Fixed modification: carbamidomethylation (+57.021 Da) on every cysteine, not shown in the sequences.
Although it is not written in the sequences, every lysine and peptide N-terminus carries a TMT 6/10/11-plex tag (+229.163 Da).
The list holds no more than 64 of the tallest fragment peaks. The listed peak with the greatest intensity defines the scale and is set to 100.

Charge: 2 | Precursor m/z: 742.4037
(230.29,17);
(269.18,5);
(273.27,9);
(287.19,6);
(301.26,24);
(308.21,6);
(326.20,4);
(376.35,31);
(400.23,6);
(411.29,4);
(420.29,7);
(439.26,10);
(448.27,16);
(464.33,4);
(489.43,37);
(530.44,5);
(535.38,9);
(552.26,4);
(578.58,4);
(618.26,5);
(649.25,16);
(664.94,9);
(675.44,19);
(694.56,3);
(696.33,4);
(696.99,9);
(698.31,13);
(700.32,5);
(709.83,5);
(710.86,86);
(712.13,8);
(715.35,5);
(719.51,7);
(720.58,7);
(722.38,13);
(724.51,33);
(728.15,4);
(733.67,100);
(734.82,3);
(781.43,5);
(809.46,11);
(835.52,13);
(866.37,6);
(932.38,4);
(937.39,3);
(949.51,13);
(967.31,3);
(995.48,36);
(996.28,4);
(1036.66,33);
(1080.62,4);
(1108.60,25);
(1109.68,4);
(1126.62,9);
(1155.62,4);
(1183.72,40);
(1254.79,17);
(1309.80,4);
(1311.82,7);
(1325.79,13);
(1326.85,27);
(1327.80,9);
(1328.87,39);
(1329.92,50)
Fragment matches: 376.35 (y1+ +K), 489.43 (y2+ +I), 675.44 (y4+ +GE), 835.52 (y5+ +C), 949.51 (y6+ +N), 1036.66 (y7+ +S), 1183.72 (y8+ +F), 301.26 (b1+ +A), 448.27 (b2+ +F), 535.38 (b3+ +S), 809.46 (b5+ +NC), 866.37 (b6+ +G), 995.48 (b7+ +E), 1108.60 (b8+ +I), 273.27 (a1+), 420.29 (a2+), 781.43 (a5+), 1080.62 (a8+), 733.67 (parent-H2O++), 1109.68 (b8+ 13C)
Match: AFSNCGEIK
Confidence: 0.99
Close rivals: none
Share of listed intensity explained: 47%; Cleavages seen: 8 of 8; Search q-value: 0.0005; Termini: one end was not made by the enzyme

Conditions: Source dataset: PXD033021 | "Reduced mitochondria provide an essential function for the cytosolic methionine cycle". Sample origin: Paratrimastix pyriformis. Conditions of this sample: material: cells; tmt channels: differential centrifugation subcellular fractions (LOPIT). The peptides come from proteins digested with trypsin. Instrument: Orbitrap Fusion (fragmentation by CID). Fragment m/z values are accurate only to about 0.5.